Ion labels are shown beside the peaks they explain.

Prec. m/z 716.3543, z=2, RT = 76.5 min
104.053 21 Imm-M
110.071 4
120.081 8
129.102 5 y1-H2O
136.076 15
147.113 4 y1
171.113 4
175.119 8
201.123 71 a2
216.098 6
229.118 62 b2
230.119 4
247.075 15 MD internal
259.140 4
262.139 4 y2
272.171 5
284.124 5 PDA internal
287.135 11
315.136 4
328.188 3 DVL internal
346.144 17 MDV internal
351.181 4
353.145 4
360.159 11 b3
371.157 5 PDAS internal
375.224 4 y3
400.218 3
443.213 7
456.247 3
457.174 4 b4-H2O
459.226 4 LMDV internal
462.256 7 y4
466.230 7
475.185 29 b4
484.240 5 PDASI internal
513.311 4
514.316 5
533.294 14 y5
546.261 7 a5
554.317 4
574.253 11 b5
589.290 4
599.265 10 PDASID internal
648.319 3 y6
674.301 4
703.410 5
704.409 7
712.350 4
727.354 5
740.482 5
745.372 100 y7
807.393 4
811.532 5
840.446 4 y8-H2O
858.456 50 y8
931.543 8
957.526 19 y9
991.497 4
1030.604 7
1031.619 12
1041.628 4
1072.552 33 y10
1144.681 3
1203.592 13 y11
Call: DLMDVLPDASIDK - secure, 99%
PTMs: none
Precursor mass error: -1.6 ppm
Intensity explained: 74%
Backbone bonds with an ion: 11 of 12
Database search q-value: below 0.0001
Source protein: tRNA (guanine-N(7)-)-methyltransferase (trmB, A1B475)
Residues: 123-135
Protein's organism: Paracoccus denitrificans
Precursor neutral mass: 1430.694 Da
Residues the ladder does not order: D1-L2
Probable second peptide in the scan: TGGAIVNIASISGLR [z=2] - y1 175.119, b3 216.098, b4 287.135, b5 400.218, y7 703.410

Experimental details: In terms of species, the sample is from Paracoccus denitrificans SD1. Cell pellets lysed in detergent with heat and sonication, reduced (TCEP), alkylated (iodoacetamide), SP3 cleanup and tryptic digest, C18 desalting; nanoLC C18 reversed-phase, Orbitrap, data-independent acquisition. Sample conditions: material: cells. Digest: trypsin. Fragmentation: HCD; instrument: Orbitrap Exploris 480.